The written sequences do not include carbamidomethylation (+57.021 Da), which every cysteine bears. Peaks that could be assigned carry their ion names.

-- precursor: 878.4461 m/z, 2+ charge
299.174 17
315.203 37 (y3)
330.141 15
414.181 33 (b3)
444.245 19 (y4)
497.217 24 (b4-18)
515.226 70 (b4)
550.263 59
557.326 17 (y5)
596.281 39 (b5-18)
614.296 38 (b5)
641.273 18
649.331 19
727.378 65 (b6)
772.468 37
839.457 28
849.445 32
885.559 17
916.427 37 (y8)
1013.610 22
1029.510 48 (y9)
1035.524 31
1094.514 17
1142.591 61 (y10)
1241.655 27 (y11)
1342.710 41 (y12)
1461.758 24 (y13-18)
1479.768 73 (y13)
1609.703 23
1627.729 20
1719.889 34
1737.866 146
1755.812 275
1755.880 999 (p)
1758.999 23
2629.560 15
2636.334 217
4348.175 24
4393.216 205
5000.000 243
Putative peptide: [+42.0106]-SFHTVIIDDELEPAK [99%]
Modified residues: acetylation on the N-terminus
Molecular formula: C79H122N18O27
Theoretical neutral mass: 1754.8727 Da
Intensity explained: 52%
Order taken from the database: S1-F2, D8-E10, P13-K15

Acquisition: The sample comes from Adineta vaga. Digestion protease: trypsin. Measured on timsTOF Pro.